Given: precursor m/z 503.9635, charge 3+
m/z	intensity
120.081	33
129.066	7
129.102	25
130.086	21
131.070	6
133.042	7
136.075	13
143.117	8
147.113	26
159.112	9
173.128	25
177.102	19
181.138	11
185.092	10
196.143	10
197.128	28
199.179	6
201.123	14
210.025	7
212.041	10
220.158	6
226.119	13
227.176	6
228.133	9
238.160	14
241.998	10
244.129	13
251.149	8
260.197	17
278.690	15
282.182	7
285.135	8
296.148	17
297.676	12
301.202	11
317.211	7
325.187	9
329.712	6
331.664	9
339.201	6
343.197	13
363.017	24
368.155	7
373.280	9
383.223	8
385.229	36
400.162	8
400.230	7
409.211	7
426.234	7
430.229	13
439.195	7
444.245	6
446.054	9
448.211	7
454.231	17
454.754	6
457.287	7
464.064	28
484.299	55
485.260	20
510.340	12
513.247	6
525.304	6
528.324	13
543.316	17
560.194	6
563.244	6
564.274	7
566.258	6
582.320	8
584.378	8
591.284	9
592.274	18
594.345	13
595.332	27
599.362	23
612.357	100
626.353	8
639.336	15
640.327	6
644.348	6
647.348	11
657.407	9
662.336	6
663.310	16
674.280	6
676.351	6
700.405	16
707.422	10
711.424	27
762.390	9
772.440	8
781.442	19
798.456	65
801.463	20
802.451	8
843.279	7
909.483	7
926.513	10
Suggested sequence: PSK(+4.03)GPLQSVQVFGR(+6.02) (confidence 99%)
PTMs: a SILAC label on K3 and a heavy SILAC label on R14; Chemical formula: C61[13C]6H106[2H]4N20O19; Monoisotopic mass: 1508.8708 Da; Mass error: -1.4 ppm; Explained intensity: 34%; Bonds covered: 10 of 13; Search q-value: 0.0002; From protein: Small ribosomal subunit protein uS9 (RPS16, P62249); Residues: 2-15; Order not shown by the fragments: P1-S2, G4-L6
Fragment assignments:
* 120.081 = immonium F
* 159.112 = b3^2+
* 181.138 = y1
* 185.092 = b2
* 238.160 = y2
* 317.211 = b3
* 339.201 = int PLQ
* 385.229 = y3
* 400.230 = b8^2+
* 426.234 = int PLQS
* 454.754 = y8-18^2+
* 484.299 = y4
* 525.304 = int PLQSV
* 584.378 = b6
* 595.332 = y5-17
* 612.357 = y5
* 711.424 = y6
* 781.442 = b8-18
* 798.456 = y7
* 909.483 = y8-17
* 926.513 = y8

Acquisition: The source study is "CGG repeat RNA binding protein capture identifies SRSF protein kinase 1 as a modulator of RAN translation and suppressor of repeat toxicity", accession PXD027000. Organism: Homo sapiens. The sample: strain: HEK293T; material: cells; extract: FLAG pull-down of PP7-tagged RNA. Peptides were generated by digestion with trypsin. Instrument: Orbitrap Fusion; fragmentation: HCD.